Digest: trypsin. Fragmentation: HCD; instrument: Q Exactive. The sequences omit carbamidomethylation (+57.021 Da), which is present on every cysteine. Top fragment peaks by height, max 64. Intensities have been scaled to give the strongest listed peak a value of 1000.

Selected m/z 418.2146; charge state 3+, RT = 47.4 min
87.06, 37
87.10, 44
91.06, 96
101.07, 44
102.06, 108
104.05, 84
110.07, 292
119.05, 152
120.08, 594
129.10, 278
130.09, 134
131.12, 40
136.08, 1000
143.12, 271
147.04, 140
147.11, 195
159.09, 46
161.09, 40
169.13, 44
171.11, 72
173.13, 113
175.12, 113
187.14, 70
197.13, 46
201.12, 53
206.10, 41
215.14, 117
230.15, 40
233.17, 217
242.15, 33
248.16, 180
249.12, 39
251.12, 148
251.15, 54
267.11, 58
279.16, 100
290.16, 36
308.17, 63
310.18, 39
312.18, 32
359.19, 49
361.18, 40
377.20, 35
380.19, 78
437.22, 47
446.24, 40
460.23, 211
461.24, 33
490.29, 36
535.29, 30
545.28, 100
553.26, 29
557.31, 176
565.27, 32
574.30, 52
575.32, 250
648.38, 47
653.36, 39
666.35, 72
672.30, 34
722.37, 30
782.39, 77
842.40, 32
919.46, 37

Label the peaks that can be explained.
136.08	imm. Y
110.07	imm. H
129.10	y1-H2O
460.23	y7++
147.11	y1
248.16	y2
130.09	y1-NH3
102.06	imm. E
545.28	y9++
380.19	internal IHE
782.39	y6
308.17	internal GIH
359.19	y3-H2O
437.22	internal GIHE
230.15	y2-H2O
653.36	y5
919.46	y7
490.29	y4
377.20	y3

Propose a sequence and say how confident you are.
1. YGIHEYLETK | firm

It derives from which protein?
Succinate-semialdehyde dehydrogenase (NEMVEDRAFT_v1g162370, A7RT61), residues 471 to 480.

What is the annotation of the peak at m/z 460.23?
What appears at m/z 460.23 is y7++, namely the last 7 residues (HEYLETK), charge 2+.

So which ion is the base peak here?
Assignment for m/z 136.08: imm. Y, i.e. the immonium ion of tyrosine.

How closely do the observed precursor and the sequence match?
The calculated value is m/z 418.2118, and the resulting error is +6.7 ppm.